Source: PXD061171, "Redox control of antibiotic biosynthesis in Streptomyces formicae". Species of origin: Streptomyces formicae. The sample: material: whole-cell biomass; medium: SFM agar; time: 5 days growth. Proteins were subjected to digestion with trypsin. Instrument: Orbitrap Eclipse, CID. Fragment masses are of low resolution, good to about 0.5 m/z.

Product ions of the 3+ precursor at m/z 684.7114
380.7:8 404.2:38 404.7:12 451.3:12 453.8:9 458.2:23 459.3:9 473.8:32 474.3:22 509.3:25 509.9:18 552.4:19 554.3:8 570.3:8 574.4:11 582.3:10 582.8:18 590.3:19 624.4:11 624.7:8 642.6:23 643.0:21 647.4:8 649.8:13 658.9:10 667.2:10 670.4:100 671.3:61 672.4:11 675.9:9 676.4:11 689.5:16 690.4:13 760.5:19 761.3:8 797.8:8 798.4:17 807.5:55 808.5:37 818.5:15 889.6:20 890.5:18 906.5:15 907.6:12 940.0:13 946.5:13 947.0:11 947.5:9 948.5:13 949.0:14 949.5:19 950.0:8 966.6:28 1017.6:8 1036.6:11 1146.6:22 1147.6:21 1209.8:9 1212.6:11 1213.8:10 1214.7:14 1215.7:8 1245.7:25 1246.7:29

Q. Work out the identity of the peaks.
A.
- y4+, 458.2
- y6+, 670.4
- y7+, 807.5
- y8+, 906.5
- y8++, 453.8
- y11++, 582.8
- b1+, 404.2
- b2+, 590.3
- b3+, 689.5
- b4+, 760.5
- b4++, 380.7
- b5+, 889.6
- b6+, 946.5
- b6++, 473.8
- b7+, 1017.6
- b8+, 1146.6
- b9+, 1245.7
- b12++, 797.8
- b15++, 940.0
- y4+ iso1, 459.3
- b4+ iso1, 761.3

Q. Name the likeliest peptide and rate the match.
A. (tmtpro)-VWVAEGAEVHPDAVLR
Confidence: 0.99

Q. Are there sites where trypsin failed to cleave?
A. The peptide contains none.